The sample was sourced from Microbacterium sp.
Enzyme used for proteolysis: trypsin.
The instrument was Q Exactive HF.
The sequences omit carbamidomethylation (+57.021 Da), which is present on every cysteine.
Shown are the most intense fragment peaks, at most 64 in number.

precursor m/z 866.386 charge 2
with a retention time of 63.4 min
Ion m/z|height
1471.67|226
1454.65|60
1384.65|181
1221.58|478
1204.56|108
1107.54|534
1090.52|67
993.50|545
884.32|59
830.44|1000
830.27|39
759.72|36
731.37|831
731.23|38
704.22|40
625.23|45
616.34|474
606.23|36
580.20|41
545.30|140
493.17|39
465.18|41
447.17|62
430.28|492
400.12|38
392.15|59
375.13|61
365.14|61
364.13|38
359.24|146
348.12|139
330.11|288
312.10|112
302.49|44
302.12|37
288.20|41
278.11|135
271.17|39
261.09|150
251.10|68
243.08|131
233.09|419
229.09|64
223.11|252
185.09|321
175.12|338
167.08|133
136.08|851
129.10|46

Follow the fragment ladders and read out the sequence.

The precursor ion at m/z 866.386 carries charge 2+, so its neutral mass is 1730.757 Da.

Beginning at water plus a proton (19.018), read the y ions from the C-terminus:
y1 175.12: +156.10 = R
y2 288.20: +113.08 = L/I
y3 359.24: +71.04 = A
y4 430.28: +71.04 = A
y5 545.30: +115.02 = D
y6 616.34: +71.04 = A
y7 731.37: +115.03 = D
y8 830.44: +99.07 = V
y9 993.50: +163.06 = Y
y10 1107.54: +114.04 = N
y11 1221.58: +114.04 = N
y12 1384.65: +163.07 = Y
y13 1471.67: +87.02 = S
The last y ion falls 260.09 short of MH+, which corresponds to a gap that could be E + M

b series read N-terminus first; origin at a proton (1.007):
b2 261.09: +260.08 = a gap that could be E + M
b3 348.12: +87.03 = S
b5 625.23: +277.11 = a gap that could be N + Y

Reading, N- to C-terminus: (260.08 Da)SYNNYVDADAALR (unresolved stretches are given as masses). Leu and Ile weigh the same, so both are written L.

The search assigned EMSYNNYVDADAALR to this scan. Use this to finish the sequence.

The gap of 260.08 is EM, calculated 260.083.
Its calculated mass is 1730.757 Da, and the precursor gives 1730.757.

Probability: 0.99
Fragment assignments: {"Imm-Y": 136.08, "y1": 175.12, "internal-SY-CO": 223.11, "internal-NN": 229.09, "a2": 233.09, "b2-H2O": 243.08, "internal-SY": 251.10, "b2": 261.09, "y2-NH3": 271.17, "internal-YN": 278.11, "y2": 288.20, "b3-H2O": 330.11, "b3": 348.12, "y3": 359.24, "internal-SYN": 365.14, "internal-YNN": 392.15, "y4": 430.28, "b4-H2O": 493.17, "y5": 545.30, "y6": 616.34, "b5": 625.23, "y7": 731.37, "y8": 830.44, "b7-H2O": 884.32, "y9": 993.50, "y10-NH3": 1090.52, "y10": 1107.54, "y11-NH3": 1204.56, "y11": 1221.58, "y12": 1384.65, "y13-NH3": 1454.65, "y13": 1471.67}